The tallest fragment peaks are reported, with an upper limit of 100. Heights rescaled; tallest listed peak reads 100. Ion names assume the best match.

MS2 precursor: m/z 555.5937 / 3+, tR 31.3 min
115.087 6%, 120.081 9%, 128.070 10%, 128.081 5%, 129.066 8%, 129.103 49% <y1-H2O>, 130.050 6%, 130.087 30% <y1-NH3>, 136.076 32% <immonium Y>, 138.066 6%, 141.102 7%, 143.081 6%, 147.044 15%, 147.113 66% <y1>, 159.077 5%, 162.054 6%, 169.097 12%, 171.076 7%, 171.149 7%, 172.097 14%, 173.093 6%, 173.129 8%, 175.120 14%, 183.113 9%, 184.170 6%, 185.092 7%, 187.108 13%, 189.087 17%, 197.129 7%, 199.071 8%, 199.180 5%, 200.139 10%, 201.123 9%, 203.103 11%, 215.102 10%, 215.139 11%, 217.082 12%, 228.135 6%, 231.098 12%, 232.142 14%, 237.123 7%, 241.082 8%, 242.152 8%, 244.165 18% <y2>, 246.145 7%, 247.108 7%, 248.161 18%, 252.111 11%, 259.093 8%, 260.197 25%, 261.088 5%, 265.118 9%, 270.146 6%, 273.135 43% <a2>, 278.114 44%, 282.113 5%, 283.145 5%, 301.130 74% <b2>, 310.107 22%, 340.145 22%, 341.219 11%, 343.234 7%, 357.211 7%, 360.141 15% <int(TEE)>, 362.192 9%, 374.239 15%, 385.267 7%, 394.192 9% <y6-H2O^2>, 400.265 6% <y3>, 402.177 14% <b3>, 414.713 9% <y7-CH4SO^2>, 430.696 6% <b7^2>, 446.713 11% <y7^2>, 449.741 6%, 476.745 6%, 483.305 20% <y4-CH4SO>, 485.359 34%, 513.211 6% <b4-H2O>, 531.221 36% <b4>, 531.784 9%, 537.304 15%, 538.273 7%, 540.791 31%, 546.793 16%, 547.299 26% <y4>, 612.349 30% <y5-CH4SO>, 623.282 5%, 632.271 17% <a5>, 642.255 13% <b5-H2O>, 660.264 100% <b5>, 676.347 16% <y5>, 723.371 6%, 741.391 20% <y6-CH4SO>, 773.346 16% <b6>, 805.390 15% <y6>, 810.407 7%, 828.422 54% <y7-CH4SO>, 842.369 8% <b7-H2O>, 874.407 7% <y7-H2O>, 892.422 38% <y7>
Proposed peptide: HYTEEISEEM[Oxidation]RPK, 99%
PTMs: oxidation on M10
Molecular formula: C70H109N19O26S
Monoisotopic mass: 1663.7512 Da
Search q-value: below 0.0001
Protein: 39S ribosomal protein L30, mitochondrial (mrpl-30, Q9UA63)
Residues: 42-54
Precursor neutral mass: 1663.759 Da

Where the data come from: Organisms in this study: Caenorhabditis elegans and Homo sapiens. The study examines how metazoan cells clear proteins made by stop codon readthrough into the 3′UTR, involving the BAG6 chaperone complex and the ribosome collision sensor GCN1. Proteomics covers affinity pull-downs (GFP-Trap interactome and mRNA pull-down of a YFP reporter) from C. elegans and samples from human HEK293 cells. Peptides were generated by digestion with trypsin. Note that the data were acquired on Q Exactive HF with HCD fragmentation.